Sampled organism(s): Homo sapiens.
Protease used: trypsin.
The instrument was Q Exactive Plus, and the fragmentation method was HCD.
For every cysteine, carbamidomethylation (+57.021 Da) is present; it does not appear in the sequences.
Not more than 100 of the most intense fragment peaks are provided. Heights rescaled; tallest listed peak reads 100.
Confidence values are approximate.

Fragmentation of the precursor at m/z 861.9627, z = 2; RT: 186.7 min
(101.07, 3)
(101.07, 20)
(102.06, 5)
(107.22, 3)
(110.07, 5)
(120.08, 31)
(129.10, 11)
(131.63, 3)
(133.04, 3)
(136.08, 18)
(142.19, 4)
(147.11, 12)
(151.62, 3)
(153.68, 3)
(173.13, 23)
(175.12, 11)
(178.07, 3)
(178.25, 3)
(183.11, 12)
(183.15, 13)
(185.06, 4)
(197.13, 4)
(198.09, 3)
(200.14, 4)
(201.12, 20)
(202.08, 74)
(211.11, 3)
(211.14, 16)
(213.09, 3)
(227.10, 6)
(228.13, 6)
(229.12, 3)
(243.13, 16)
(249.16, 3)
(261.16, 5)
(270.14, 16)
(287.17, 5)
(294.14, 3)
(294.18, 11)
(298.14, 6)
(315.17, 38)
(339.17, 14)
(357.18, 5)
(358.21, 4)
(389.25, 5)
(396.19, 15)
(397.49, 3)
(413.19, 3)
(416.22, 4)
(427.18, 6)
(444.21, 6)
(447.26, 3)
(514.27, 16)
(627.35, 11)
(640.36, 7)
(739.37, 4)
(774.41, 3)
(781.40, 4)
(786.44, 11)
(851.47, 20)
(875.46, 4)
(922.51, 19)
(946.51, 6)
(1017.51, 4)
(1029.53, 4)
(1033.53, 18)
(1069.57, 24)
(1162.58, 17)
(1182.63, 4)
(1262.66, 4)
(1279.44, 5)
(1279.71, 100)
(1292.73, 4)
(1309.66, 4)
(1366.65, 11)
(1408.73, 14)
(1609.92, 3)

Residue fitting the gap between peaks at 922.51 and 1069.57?
The residue matching the gap of 147.06 is phenylalanine (F), residue mass 147.07.

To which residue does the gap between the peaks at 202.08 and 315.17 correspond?
Between the peaks lies a gap of 113.09, matching leucine or isoleucine (L/I), for which the residue mass is 113.08.

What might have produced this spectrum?
SNLEPLFAGYIETLR, probability 0.90

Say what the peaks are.
y1: 175.12
y3: 389.25
y7: 851.47
y8: 922.51
y9: 1069.57
y10: 1182.63
y11: 1279.71
y11++: 640.36
y12: 1408.73
b2: 202.08
b3: 315.17
b4: 444.21
y11-NH3: 1262.66
b2-NH3: 185.06
b3-NH3: 298.14
b4-NH3: 427.18
a3: 287.17
a4: 416.22
internal-PL-CO: 183.15
internal-NL-CO: 200.14
internal-PL: 211.14
internal-EP: 227.10
internal-NL: 228.13
internal-LE: 243.13
internal-LF: 261.16
internal-NLE-H2O: 339.17
internal-NLE: 357.18
internal-PLF: 358.21
immonium E: 102.06
immonium F: 120.08
immonium Y: 136.08

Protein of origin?
Keratin, type II cuticular Hb3 (KRT83, P78385), residues 154 to 168.

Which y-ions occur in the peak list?
y1, y3, y7, y8, y9, y10, y11 and y12.